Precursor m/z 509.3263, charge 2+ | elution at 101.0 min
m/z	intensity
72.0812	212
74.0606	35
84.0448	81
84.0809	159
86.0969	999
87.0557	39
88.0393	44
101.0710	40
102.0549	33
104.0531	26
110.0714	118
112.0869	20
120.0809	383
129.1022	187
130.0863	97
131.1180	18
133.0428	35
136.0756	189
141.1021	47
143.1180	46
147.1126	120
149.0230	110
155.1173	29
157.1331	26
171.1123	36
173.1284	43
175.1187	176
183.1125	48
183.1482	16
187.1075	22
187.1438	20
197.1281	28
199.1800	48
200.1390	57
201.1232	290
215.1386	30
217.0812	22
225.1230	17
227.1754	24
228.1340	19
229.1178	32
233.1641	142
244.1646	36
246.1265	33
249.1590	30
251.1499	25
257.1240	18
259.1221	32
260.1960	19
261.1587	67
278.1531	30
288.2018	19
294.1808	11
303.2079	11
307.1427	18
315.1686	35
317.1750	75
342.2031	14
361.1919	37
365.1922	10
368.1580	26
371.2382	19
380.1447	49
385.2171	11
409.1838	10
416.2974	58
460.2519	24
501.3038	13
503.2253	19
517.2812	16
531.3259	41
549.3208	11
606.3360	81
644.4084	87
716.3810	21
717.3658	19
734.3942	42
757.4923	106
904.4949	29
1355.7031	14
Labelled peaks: 84.08 [Imm-K-17], 86.10 [Imm-L/I], 88.04 [Imm-D], 112.09 [Imm-R-17], 120.08 [Imm-F], 175.12 [y1], 233.16 [a2], 261.16 [b2], 342.20 [int. LLD], 416.30 [y3], 531.33 [y4], 644.41 [y5], 757.49 [y6]
Likeliest peptide: FLLLDLKR
Match confidence: very high
Next best: none close
Molecular formula: C49H84N12O11 | Calculated monoisotopic mass: 1016.6383 Da | Mass error: -0.2 ppm | Backbone bonds with an ion: 5 of 7 | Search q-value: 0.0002 | Precursor neutral mass: 1016.638 Da

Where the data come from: Source organism: Schistosoma mansoni. Sample details: material: male head; time: adult, 45 days after mouse infection; sex: male. Protein cleavage by trypsin.